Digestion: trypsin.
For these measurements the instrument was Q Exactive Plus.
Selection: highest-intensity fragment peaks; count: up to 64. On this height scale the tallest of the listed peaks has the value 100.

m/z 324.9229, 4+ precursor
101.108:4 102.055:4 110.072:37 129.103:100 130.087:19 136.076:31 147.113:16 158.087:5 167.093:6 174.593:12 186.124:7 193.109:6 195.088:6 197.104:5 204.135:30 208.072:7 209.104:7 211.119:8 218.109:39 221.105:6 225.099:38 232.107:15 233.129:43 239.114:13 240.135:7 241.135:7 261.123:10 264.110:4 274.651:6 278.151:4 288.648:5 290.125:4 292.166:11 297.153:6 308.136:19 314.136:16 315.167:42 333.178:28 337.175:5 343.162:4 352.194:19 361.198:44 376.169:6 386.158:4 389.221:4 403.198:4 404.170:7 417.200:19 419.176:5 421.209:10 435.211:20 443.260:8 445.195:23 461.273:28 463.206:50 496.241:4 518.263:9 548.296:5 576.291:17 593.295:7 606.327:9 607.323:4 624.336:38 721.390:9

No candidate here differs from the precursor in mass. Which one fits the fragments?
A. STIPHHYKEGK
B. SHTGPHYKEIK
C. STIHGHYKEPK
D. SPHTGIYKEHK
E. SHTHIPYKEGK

Candidate E: SHTHIPYKEGK. How many b and y ions match? 7 for A, 2 for B, 1 for C, 4 for D and 15 for E.

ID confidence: high
Peak identities:
y1-H2O 129.103
b4 463.206
y6 2+ 361.198
internal-PY-CO 233.129
y3-H2O 315.167
y5 624.336
b2 225.099
imm H 110.072
imm Y 136.076
y2 204.135
y3 333.178
y4 461.273
b4-H2O 445.195
a4 435.211
b3-H2O 308.136
y6-H2O 2+ 352.194
y1-NH3 130.087
b5 576.291
y1 147.113
b4 2+ 232.107
internal-HT 239.114
internal-YK 292.166
internal-YKE 421.209
internal-PY 261.123
y6 721.390
internal-PYKE 518.263
y5-H2O 606.327
internal-HT-CO 211.119
y4-H2O 443.260
y2-H2O 186.124
y6 3+ 241.135
y3 2+ 167.093
internal-HT-H2O 221.105
b6 2+ 337.175
a5 548.296
b5 2+ 288.648
y3-H2O 2+ 158.087
a2 197.104
internal-PYK 389.221
imm E 102.055
internal-YKE-H2O 403.198
imm K 101.108